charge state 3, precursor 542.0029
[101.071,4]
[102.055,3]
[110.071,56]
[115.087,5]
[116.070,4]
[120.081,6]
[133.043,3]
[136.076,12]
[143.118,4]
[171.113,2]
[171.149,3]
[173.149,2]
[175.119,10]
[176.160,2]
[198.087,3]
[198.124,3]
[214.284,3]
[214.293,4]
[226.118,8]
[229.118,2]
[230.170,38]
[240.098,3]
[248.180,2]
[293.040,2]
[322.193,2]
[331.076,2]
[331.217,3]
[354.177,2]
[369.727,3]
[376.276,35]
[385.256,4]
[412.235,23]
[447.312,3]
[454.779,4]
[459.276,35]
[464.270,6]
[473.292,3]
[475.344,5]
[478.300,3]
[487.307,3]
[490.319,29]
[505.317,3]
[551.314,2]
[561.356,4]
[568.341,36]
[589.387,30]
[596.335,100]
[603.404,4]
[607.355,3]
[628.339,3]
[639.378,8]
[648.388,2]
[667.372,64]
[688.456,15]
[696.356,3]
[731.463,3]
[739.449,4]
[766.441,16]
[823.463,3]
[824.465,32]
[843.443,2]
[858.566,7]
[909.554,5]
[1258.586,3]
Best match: [+229.1629]-TQHAVGIVVNK[+229.1629]
How sure: near certain, 99%
Molecular formula: C67[13C]8H128N18[15N]2O19
Calculated mass: 1622.9874 Da
Precursor error: -0.3 ppm
Intensity explained: 73%
Bond coverage: 10 of 10
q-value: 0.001
Source protein: Large ribosomal subunit protein eL21 (RPL21, P46778)
Organism: Homo sapiens
Measured neutral mass: 1622.987 Da
Cleavage: one end was not made by the enzyme
Residues whose order the peaks leave open: none
Ion assignments: 376.276: y1, 490.319: y2, 589.387: y3, 688.456: y4, 858.566: y6, 331.217: b1, 459.276: b2, 596.335: b3, 667.372: b4, 766.441: b5, 823.463: b6, 412.235: b6++, 473.292: y2-NH3, 568.341: a3, 639.378: a4, 143.118: internal AV-CO, 171.113: internal AV, 101.071: Imm-Q, 110.071: Imm-H, 230.170: tag ion

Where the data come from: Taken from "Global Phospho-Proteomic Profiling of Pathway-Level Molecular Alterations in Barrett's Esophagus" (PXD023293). Organism of origin: Homo sapiens. Conditions of this sample: material: esophageal biopsy; multiplexed: Barrett's esophagus, paired adjacent normal and non-Barrett's control biopsies. The protease here was trypsin. Instrument used: Q Exactive HF-X. Note that fragments of known charge are reported as if singly charged.